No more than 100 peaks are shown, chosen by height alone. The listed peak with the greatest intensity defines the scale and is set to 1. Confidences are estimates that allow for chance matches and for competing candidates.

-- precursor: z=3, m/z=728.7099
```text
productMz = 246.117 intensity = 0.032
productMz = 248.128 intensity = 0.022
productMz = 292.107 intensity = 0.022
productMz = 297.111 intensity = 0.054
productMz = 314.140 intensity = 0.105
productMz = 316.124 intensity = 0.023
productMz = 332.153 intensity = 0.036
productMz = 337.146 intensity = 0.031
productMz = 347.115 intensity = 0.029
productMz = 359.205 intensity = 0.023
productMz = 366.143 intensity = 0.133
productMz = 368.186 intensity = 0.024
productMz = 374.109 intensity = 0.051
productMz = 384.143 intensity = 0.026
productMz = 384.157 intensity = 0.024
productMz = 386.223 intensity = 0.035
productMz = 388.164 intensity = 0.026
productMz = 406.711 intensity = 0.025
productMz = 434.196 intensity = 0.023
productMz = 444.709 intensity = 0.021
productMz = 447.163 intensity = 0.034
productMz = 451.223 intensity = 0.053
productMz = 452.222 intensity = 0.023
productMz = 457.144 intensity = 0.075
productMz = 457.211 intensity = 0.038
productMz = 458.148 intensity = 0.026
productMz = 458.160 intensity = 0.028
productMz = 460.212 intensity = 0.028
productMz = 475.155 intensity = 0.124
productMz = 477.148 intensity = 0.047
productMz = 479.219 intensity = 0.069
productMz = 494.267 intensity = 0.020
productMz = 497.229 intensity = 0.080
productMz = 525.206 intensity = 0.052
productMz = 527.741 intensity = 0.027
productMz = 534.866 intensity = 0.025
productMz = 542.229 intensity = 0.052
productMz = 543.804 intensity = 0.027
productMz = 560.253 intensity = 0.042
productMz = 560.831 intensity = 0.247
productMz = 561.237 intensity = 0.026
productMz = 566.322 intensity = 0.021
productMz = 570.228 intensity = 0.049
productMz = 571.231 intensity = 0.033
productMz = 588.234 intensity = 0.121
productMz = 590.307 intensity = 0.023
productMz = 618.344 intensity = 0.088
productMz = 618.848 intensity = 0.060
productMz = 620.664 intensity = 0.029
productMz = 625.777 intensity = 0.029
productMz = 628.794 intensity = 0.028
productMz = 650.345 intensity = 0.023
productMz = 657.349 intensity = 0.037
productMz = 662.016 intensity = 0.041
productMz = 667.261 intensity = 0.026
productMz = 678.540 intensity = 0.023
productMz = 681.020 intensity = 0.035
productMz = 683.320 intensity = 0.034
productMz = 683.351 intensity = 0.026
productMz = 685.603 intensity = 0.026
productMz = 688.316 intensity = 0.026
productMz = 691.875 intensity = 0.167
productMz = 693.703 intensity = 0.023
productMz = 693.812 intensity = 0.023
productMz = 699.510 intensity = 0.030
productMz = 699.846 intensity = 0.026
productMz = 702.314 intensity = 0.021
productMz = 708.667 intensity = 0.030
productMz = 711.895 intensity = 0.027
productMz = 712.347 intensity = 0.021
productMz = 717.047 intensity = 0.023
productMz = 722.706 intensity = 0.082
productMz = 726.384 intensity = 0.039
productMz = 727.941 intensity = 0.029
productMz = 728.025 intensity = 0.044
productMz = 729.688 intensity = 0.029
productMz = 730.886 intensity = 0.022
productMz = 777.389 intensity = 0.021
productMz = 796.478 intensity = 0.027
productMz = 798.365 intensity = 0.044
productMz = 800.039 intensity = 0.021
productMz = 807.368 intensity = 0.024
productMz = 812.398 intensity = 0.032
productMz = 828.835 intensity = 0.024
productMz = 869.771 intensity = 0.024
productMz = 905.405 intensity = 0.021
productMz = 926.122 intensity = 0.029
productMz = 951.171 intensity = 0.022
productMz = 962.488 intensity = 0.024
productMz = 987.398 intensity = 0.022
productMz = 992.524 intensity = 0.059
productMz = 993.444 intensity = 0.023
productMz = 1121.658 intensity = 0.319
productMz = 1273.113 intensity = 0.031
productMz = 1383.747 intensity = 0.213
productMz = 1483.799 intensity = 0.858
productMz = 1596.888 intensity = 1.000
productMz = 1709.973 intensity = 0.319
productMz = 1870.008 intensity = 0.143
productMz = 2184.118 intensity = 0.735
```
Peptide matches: none found
Observed mass: 2183.108 Da

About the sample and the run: Enzyme used for proteolysis: trypsin.